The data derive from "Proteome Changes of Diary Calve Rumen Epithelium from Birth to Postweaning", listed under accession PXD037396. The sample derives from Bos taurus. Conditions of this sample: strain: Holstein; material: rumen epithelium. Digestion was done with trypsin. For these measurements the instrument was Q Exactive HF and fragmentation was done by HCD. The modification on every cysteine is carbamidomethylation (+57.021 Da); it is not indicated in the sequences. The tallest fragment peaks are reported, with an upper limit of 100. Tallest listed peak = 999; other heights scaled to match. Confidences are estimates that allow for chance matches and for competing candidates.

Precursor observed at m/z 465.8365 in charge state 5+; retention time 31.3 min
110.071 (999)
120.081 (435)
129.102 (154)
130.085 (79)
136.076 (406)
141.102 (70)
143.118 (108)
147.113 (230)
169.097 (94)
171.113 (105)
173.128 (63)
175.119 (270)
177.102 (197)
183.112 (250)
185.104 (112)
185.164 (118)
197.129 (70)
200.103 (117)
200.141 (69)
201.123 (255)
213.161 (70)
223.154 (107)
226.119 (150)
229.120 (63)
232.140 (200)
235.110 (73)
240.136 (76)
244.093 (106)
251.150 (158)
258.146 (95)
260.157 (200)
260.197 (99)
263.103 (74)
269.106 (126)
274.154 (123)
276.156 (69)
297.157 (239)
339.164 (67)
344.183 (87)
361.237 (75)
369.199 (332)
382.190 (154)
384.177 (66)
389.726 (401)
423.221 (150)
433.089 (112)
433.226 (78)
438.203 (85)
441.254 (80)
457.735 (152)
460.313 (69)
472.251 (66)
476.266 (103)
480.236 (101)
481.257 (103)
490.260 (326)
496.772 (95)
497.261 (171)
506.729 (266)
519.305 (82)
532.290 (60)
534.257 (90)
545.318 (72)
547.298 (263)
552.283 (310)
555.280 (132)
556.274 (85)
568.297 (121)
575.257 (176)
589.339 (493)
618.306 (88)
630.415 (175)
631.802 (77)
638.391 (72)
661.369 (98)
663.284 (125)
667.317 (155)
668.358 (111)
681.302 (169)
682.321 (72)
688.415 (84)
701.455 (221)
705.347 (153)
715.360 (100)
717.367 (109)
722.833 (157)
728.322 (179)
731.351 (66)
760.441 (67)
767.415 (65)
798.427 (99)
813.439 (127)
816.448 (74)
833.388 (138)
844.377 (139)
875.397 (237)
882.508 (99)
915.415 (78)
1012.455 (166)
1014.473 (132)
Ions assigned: 175.119 y1 +R | 232.140 y2 +G | 369.199 y3 +H | 185.104 y3(2+) | 497.261 y4 +Q | 568.297 y5 +A | 728.322 y6 +C | 875.397 y7 +F | 438.203 y7(2+) | 1012.455 y8 +H | 506.729 y8(2+) | 575.257 y9(2+) +H | 631.802 y10(2+) +L | 667.317 y11(2+) +A | 731.351 y12(2+) +Q | 833.388 y14(2+) +GF | 169.097 b2 +PA | 297.157 b3 +Q | 547.298 b5 +LH | 274.154 b5(2+) | 496.772 b9(2+) | 532.290 b10(2+) +A | 480.236 y4-NH3 | 722.833 y12-NH3(2+) | 717.367 b13-NH3(2+) | 141.102 a2 | 519.305 a5 | 110.071 imm H | 120.081 imm F
Potential peptides:
- PAQLHIGFQALHHFCAQHGR | secure
Elemental formula: C104H153N35O25S; Monoisotopic mass: 2324.1498 Da; Mass error: -1.6 ppm; Share of listed intensity explained: 37%; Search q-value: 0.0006; From protein: Ubiquitin-like modifier-activating enzyme 1 (UBA1, A3KMV5); Protein's organism: Bos taurus; Order not fixed by the main ion series: P1-A2, L4-H5, G7-F8